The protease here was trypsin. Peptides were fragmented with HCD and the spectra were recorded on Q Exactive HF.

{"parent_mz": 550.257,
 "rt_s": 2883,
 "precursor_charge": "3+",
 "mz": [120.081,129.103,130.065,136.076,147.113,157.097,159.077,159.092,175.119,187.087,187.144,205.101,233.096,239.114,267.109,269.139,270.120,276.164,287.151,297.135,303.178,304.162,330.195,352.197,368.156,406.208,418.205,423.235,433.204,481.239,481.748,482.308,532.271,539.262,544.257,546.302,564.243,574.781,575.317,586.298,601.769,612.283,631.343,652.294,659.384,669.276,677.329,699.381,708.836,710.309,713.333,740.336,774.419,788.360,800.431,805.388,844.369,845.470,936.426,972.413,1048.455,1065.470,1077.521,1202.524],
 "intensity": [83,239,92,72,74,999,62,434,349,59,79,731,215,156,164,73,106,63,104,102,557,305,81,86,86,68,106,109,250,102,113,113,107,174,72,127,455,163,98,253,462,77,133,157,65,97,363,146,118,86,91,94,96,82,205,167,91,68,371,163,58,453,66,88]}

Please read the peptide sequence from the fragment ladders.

From precursor m/z 550.257 and charge 3+, the neutral mass comes to 1647.749 Da.

y ladder, starting at 19.018 for water plus a proton, read from the C-terminus:
y1 175.119: +156.101 = R
y2 304.162: +129.043 = E
y3 433.204: +129.042 = E
y4 564.243: +131.039 = M
y5 677.329: +113.086 = L/I
y6 805.388: +128.059 = Q
y7 936.426: +131.038 = M
y8 1065.470: +129.044 = E
y9 1202.524: +137.054 = H
Whole peptide (MH+) minus the last y ion: 446.23 = unidentified residues

b ions: N-terminus first, starting mass one proton (1.007):
b2 233.096: +232.089 = a gap consistent with M + T
b ion 713.333: +480.237 = unidentified residues
b ion 844.369: +131.036 = M

Across the two ladders, b 233.096 to the complement of y 1202.524: 214.14 = a gap consistent with L/I + T

Combined: {232.089}{214.14}HEMQLMEER. These steps give only the mass of each gap. Each L may be isoleucine.

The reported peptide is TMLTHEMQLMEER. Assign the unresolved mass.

The gap of 232.089 is TM, calculated 232.088.
The gap of 214.14 is LT, calculated 214.132.
Calculated mass 1647.742 Da; observed 1647.749 Da.

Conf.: 0.99
Annotated peaks: 205.10 a2, 601.77 y9++, 564.24 y4, 1065.47 y8, 936.43 y7, 677.33 y5, 175.12 y1, 304.16 y2, 433.20 y3, 233.10 b2, 805.39 y6, 267.11 int(HE), 652.29 y10++, 239.11 int(TH), 708.84 y11++, 481.24 int(LTHE), 713.33 b6, 844.37 b7, 1202.52 y9, 352.20 int(LTH), 368.16 int(THE), 788.36 y6-NH3, 544.26 precursor-H2O+++